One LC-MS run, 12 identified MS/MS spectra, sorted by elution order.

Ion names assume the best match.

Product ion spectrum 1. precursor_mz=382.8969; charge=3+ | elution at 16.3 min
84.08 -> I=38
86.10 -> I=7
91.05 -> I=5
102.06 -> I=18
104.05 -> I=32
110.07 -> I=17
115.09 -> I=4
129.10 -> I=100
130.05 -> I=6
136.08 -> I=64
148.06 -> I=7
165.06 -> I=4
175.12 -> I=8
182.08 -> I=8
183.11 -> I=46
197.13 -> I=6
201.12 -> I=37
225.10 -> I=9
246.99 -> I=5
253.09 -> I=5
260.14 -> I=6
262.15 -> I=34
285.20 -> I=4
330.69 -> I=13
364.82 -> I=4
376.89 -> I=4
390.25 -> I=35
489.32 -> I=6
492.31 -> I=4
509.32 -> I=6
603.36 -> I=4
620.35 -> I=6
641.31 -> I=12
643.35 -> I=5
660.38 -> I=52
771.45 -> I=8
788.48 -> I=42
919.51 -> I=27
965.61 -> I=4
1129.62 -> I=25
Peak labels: immonium Y (136.08), immonium K-NH3 (84.08), y(4)++ (262.15), a(1) (102.06), y(1) (182.08), immonium L/I (86.10), y(8)++ (509.32), y(5) (620.35), parent-H2O+++ (376.89), b(8) (965.61)
Candidate peptides:
  EIRKPGRKY (confidence 99%)
Measured neutral mass: 1145.669 Da
Probably co-isolated: EVMKGNVKSR (3+, m/z 383.21): y(1) (175.12), y(3) (390.25), y(4) (489.32), y(5) (603.36), y(6) (660.38), y(7) (788.48), y(8) (919.51)

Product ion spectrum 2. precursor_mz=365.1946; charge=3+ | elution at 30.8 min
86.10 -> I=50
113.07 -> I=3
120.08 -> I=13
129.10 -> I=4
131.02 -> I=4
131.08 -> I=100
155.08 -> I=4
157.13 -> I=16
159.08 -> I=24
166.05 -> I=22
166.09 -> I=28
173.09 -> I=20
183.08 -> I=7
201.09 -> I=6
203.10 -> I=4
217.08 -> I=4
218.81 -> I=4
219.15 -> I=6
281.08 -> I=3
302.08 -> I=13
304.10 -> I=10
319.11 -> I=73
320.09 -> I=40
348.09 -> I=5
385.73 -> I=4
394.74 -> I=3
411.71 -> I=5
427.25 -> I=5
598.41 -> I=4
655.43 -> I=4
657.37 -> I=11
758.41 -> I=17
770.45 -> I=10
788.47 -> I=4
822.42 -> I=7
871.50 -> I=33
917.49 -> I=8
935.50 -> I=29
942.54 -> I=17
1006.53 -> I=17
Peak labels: a(2) (131.08), immonium L/I (86.10), y(3)-H2O (320.09), y(8)-CH4SO (871.50), y(8) (935.50), b(2) (159.08), y(1) (166.05), y(7)-CH4SO (758.41), y(9)-CH4SO (942.54), y(9) (1006.53), y(8)-H2O (917.49), y(7) (822.42), y(7)++ (411.71), y(2)-CH4SO (217.08), y(2) (281.08)
Candidate peptides:
  SAISRKLGDM(ox) (confidence 99%)
Measured neutral mass: 1092.562 Da

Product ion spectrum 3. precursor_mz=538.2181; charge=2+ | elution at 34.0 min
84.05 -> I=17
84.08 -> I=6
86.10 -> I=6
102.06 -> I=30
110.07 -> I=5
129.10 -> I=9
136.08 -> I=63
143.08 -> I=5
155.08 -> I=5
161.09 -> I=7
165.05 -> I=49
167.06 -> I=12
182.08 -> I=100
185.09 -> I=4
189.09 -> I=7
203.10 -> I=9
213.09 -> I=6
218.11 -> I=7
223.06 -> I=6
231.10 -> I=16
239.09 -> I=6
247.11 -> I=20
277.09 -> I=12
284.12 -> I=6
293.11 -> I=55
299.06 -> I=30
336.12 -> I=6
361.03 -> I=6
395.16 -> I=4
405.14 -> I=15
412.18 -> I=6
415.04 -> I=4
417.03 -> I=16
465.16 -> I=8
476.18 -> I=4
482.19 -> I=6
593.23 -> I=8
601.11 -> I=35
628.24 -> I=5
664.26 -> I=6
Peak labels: y(1) (182.08), immonium Y (136.08), y(2)-H2O (293.11), immonium E (102.06), immonium E-H2O (84.05), internal TE (231.10), internal M(ox)EQ (405.14), internal M(ox)E (277.09), internal TE-CO (203.10), b(5) (593.23), b(4) (465.16), b(2) (189.09), a(2) (161.09), internal TE-H2O (213.09), b(6) (664.26), y(3) (412.18), b(3) (336.12), internal M(ox)EQA (476.18)
Candidate peptides:
  STM(ox)EQATEY (confidence 99%)
Measured neutral mass: 1074.422 Da

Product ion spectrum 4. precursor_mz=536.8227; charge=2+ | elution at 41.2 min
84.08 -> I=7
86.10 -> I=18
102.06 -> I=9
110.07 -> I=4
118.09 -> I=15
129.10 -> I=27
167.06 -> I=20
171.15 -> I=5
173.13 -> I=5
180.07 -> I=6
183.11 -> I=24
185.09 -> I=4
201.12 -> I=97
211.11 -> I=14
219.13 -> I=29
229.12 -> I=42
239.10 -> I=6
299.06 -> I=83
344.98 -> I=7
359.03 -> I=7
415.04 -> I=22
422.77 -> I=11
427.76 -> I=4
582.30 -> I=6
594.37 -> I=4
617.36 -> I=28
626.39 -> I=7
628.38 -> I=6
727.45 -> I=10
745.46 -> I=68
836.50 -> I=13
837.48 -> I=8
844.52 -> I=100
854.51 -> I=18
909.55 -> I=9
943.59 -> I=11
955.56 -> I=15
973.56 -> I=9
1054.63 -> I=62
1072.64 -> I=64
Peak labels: y(7) (844.52), a(2) (201.12), y(6) (745.46), parent (1072.64), b(2) (229.12), y(2) (219.13), y(5) (617.36), immonium L/I (86.10), b(7) (854.51), y(1) (118.09), b(8) (955.56), b(2)-H2O (211.11), b(7)-H2O (836.50), y(7)++ (422.77), y(8) (943.59), y(6)-H2O (727.45), a(1) (102.06), b(7)-NH3 (837.48), immonium K-NH3 (84.08), b(5)-H2O (594.37), b(7)++ (427.76)
Candidate peptides:
  EVVKRIETV (confidence 99%)
Measured neutral mass: 1071.631 Da

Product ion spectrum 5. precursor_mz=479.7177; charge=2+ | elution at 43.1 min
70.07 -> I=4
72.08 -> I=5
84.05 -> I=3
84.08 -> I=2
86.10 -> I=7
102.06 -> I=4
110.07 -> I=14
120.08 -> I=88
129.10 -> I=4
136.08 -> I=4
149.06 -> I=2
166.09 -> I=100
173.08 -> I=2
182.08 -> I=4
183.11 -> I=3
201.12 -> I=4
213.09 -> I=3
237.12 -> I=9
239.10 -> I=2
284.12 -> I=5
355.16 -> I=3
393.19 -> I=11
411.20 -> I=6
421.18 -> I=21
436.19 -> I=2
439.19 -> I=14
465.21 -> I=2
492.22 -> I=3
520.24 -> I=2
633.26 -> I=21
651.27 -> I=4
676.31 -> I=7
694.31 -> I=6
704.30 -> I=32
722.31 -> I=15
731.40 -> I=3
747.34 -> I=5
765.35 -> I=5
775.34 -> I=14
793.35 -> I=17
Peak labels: y(1) (166.09), immonium F (120.08), b(7)-H2O (704.30), b(4)-H2O (421.18), b(6)-H2O (633.26), b(8) (793.35), b(7) (722.31), immonium H (110.07), b(4) (439.19), b(8)-H2O (775.34), y(2) (237.12), a(4) (411.20), a(7) (694.31), b(3)-H2O (284.12), b(6) (651.27), immonium P (70.07), a(1) (102.06), b(2)-H2O (213.09), internal PDAA (355.16), immonium E-H2O (84.05), y(5) (520.24)
Candidate peptides:
  ETAHPDAAF (confidence 99%)
Measured neutral mass: 957.421 Da

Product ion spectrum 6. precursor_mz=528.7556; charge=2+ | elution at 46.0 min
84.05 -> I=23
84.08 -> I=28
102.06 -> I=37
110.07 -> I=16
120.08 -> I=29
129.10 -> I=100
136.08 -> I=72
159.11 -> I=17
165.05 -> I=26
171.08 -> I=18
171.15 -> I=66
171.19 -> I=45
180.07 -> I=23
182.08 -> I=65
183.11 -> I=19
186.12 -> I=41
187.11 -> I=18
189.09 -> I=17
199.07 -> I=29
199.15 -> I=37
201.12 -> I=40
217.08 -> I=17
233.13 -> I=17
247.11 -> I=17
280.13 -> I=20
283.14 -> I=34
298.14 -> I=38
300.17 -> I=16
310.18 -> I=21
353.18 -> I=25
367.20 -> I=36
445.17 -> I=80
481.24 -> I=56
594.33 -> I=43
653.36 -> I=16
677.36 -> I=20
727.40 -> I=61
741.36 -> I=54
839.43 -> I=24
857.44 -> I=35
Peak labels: b(4)-H2O (445.17), immonium Y (136.08), y(1) (182.08), y(4) (481.24), y(6) (741.36), y(5) (594.33), internal GK (186.12), b(3)-H2O (298.14), a(1) (102.06), y(3) (367.20), b(2)-H2O (199.07), immonium K-NH3 (84.08), immonium E-H2O (84.05), y(2) (310.18), internal SV (187.11), internal VM(ox) (247.11), b(2) (217.08), a(2) (189.09), internal SV-CO (159.11), internal NGK (300.17)
Candidate peptides:
  ESVM(ox)INGKY (confidence 99%)
Measured neutral mass: 1055.497 Da

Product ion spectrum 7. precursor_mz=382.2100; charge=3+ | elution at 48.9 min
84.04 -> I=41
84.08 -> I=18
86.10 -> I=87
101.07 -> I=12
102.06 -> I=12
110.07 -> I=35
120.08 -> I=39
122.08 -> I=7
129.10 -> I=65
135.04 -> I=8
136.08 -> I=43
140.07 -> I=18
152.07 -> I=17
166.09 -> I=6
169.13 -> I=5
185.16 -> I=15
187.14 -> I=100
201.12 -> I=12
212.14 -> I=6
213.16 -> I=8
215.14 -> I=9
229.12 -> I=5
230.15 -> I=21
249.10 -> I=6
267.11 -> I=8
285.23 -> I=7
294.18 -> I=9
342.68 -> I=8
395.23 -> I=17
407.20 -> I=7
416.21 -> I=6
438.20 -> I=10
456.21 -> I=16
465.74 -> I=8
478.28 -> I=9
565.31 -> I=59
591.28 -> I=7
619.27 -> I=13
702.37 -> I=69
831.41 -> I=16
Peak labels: a(2) (187.14), immonium L/I (86.10), y(6) (702.37), y(5) (565.31), immonium F (120.08), immonium H (110.07), y(7) (831.41), internal LV-CO (185.16), internal VE-CO (201.12), immonium E (102.06), y(4) (478.28), b(2) (215.14), y(6)-H2O++ (342.68), internal EH (267.11), y(8)++ (465.74), internal LV (213.16), y(7)-H2O++ (407.20), y(7)++ (416.21), y(1) (166.09), internal EH-H2O (249.10), internal VE (229.12)
Candidate peptides:
  TLVEHSGRVF (confidence 99%)
Measured neutral mass: 1143.608 Da

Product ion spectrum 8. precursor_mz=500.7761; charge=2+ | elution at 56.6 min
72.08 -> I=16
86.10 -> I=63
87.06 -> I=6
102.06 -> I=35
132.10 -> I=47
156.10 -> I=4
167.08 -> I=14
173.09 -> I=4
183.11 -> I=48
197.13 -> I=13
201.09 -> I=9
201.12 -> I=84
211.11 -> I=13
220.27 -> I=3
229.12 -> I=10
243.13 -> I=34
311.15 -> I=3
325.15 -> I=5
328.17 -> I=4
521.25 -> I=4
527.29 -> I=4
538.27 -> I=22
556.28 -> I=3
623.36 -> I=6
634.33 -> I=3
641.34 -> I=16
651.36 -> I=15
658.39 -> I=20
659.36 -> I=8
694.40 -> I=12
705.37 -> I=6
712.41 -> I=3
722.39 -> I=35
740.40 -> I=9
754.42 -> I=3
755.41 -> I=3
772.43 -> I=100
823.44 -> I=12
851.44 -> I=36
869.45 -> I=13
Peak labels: y(7) (772.43), a(2) (201.12), immonium L/I (86.10), y(1) (132.10), b(8)-H2O (851.44), b(7)-H2O (722.39), a(1) (102.06), y(2)-H2O (243.13), b(5)-H2O (538.27), y(6) (658.39), immonium V (72.08), b(6)-H2O (651.36), b(8) (869.45), b(2)-H2O (211.11), b(2) (229.12), b(7) (740.40), internal AE (201.09), immonium N (87.06), b(3)-H2O (325.15), internal AE-CO (173.09), internal NGR (328.17), a(7) (712.41), y(7)-NH3 (755.41), y(7)-H2O (754.42), b(5) (556.28)
Candidate peptides:
  EVNGRLAEL (confidence 99%)
Measured neutral mass: 999.538 Da

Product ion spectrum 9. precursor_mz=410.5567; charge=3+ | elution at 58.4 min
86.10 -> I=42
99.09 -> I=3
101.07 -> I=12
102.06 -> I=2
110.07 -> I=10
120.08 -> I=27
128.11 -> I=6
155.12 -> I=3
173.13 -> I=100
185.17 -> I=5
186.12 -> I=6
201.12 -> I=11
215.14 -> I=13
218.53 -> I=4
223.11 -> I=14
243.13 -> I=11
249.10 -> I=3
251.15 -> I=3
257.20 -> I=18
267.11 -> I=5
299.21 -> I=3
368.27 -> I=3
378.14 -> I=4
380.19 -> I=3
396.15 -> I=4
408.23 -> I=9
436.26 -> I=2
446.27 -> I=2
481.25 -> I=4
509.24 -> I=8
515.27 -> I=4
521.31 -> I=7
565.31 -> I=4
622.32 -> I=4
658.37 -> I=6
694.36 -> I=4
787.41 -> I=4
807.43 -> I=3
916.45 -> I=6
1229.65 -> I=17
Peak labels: a(2) (173.13), immonium L/I (86.10), immonium F (120.08), parent (1229.65), y(2) (223.11), internal IE-CO (215.14), b(2) (201.12), internal IE (243.13), immonium H (110.07), y(4) (408.23), internal IEEH (509.24), y(5) (521.31), y(6) (658.37), y(8) (916.45), internal GK (186.12), internal EH (267.11), internal EEH (396.15), y(7) (787.41), internal EEH-H2O (378.14), y(9)++ (515.27), internal EHL (380.19), internal LGK (299.21), internal EH-H2O (249.10), internal HL (251.15), internal LGKF (446.27), internal HLGK (436.26), immonium E (102.06)
Candidate peptides:
  TVIEEHLGKFG (confidence 99%)
Measured neutral mass: 1228.648 Da

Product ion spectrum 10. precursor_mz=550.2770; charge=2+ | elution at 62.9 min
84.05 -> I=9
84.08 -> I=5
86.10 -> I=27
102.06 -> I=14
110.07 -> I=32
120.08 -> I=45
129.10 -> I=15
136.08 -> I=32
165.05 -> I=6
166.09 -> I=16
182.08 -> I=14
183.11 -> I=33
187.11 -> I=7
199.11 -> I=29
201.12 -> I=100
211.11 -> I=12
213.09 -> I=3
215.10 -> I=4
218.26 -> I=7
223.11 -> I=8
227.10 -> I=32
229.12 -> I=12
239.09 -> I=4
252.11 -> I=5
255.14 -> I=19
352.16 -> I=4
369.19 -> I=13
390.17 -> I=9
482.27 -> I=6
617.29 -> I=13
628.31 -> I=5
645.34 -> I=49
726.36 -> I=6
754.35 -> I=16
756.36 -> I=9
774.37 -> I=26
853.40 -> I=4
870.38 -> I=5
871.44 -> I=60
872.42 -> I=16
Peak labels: a(2) (201.12), y(7) (871.44), y(5) (645.34), internal PE (227.10), immonium H (110.07), immonium Y (136.08), internal PE-CO (199.11), immonium L/I (86.10), y(6) (774.37), y(2) (255.14), internal PEYLNH (754.35), a(1) (102.06), y(3) (369.19), internal PEYLN (617.29), b(2) (229.12), b(2)-H2O (211.11), y(6)-H2O (756.36), immonium E-H2O (84.05), internal PEY (390.17), y(4) (482.27), y(5)-NH3 (628.31), internal NH (252.11), y(7)-H2O (853.40), y(3)-NH3 (352.16)
Candidate peptides:
  EVPEYLNHV (confidence 99%)
Measured neutral mass: 1098.539 Da

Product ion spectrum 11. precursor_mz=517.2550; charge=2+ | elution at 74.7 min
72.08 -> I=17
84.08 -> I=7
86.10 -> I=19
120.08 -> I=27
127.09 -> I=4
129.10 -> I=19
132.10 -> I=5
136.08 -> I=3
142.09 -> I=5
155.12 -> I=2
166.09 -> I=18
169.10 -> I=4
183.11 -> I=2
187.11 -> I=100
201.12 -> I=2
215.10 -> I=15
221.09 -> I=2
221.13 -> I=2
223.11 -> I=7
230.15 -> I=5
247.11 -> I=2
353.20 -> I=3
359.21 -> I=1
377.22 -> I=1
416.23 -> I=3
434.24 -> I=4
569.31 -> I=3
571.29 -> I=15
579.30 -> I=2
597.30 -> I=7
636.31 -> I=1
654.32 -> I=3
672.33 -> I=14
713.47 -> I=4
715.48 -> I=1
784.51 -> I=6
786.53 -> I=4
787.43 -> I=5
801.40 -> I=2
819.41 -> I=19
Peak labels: a(2) (187.11), immonium F (120.08), y(7) (819.41), y(1) (166.09), immonium V (72.08), b(2) (215.10), y(5) (571.29), y(6) (672.33), immonium K-NH3 (84.08), y(2) (223.11), internal TK (230.15), internal FTKG (434.24), immonium Y (136.08), y(6)-H2O (654.32), y(7)-H2O (801.40), internal GY (221.09), internal FTK-H2O (359.21), internal FTK (377.22)
Candidate peptides:
  DVFTKGYGF (confidence 99%)
Measured neutral mass: 1032.495 Da

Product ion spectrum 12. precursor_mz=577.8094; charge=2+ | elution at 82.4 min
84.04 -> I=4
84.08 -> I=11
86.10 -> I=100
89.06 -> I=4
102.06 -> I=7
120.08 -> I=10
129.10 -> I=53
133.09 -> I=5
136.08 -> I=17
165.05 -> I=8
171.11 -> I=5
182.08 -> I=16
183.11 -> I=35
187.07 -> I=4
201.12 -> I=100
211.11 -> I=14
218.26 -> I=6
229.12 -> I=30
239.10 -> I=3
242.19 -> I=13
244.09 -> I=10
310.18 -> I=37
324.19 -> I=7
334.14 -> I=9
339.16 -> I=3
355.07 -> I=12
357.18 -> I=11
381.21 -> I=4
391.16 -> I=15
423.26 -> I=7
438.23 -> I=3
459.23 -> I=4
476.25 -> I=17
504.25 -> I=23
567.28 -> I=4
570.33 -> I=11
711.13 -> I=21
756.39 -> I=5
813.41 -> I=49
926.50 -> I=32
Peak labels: immonium L/I (86.10), a(2) (201.12), y(7) (813.41), y(2) (310.18), y(8) (926.50), b(2) (229.12), immonium Y (136.08), y(1) (182.08), internal GGEF (391.16), b(2)-H2O (211.11), internal LK (242.19), immonium K-NH3 (84.08), internal LGGE (357.18), y(4) (570.33), internal GGE (244.09), immonium F (120.08), internal GEF (334.14), y(3) (423.26), a(1) (102.06), b(3)-H2O (324.19), y(6) (756.39), internal LG (171.11), b(4)-H2O (381.21), internal GE (187.07), b(6)-H2O (567.28), immonium E-H2O (84.04), b(5)-H2O (438.23)
Candidate peptides:
  EVLGGEFLKY (confidence 99%)
Measured neutral mass: 1153.604 Da

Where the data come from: Sample organism: Homo sapiens. No digest: the peptides were measured without adding a protease. Instrument used: orbitrap.